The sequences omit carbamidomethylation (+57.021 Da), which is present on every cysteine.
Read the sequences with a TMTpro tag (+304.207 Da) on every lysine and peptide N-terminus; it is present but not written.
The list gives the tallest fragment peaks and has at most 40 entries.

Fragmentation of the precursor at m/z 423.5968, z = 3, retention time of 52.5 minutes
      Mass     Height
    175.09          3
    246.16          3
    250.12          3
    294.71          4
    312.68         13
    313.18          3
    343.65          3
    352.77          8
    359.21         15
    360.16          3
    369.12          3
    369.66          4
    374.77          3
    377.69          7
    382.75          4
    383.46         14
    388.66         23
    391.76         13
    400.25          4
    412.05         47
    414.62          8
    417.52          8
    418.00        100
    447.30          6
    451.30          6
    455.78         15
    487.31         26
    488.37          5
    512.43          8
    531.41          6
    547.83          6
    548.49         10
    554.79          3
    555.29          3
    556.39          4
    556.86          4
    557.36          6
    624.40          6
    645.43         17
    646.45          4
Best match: LLNHQIAR (99%)
PTMs: only the fixed ones
Mass error: +0.0 ppm
Explained intensity: 34%
Bonds covered: 6 of 7
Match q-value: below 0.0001
Observed mass: 1267.769 Da
Stretches of unproven order: L1-L2
Fragment assignments: 175.09 y1 | 246.16 y2 | 312.68 y5^2 | 359.21 y3 | 360.16 y3 iso1 | 369.66 y6^2 | 391.76 b4^2 | 455.78 b5^2 | 487.31 y4 | 488.37 y4 iso1 | 512.43 b6^2 | 531.41 b2 | 547.83 b7^2 | 624.40 y5 | 645.43 b3 | 646.45 b3 iso1

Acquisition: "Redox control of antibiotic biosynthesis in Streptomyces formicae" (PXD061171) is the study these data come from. The specimen is from Streptomyces formicae. The sample: material: whole-cell biomass; medium: SFM agar; time: 5 days growth. The protease here was trypsin. How were the spectra acquired? On Orbitrap Eclipse, using CID. Low-resolution MS/MS; allow 0.5 m/z on fragment masses.